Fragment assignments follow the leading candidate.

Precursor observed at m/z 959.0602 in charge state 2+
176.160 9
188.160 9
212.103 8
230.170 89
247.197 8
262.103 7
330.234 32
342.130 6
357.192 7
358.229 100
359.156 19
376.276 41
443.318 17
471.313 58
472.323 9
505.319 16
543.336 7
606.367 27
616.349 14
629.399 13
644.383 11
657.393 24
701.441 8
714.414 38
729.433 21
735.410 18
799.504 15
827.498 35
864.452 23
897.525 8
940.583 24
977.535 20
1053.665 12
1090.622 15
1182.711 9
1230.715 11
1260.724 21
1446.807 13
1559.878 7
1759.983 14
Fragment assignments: y1 +K[TMT6plex] = 376.276, y2 +E = 505.319, y3 +T = 606.367, y4 +E = 735.410, y5 +E = 864.452, y6 +I = 977.535, y7 +L = 1090.622, y9 +GL = 1260.724, y10 +W = 1446.807, y11 +L = 1559.878, b1 +[TMT6plex]-Q = 358.229, b2 +L = 471.313, b3 +W = 657.393, b4 +G = 714.414, b5 +L = 827.498, b6 +L = 940.583, b7 +I = 1053.665, b8 +E = 1182.711, a1 = 330.234, a2 = 443.318, a3 = 629.399, a5 = 799.504, int. LWG = 357.192, intact tag = 230.170
Best match: [TMT6plex]-QLWGLLIEETEK[TMT6plex] - 99%
Mods: a TMT 6/10/11-plex tag on the N-terminus and a TMT 6/10/11-plex tag on K12 | Molecular formula: C83[13C]8H147N17[15N]2O25 | Monoisotopic mass: 1916.1025 Da | Precursor mass error: +1.8 ppm | Matched intensity: 80% | Cleavages seen: 11 of 11 | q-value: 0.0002 | Precursor neutral mass: 1916.106 Da

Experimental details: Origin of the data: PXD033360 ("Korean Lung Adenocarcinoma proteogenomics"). Sample species: Homo sapiens. The sample: material: lung tissue; clinical group: never-smoker lung adenocarcinoma without EGFR or ALK alteration; extract: tryptic peptides, high-pH reversed-phase fraction, global proteome; fraction: 10. The proteins were cleaved with trypsin. Instrument = Q Exactive; fragmentation = HCD.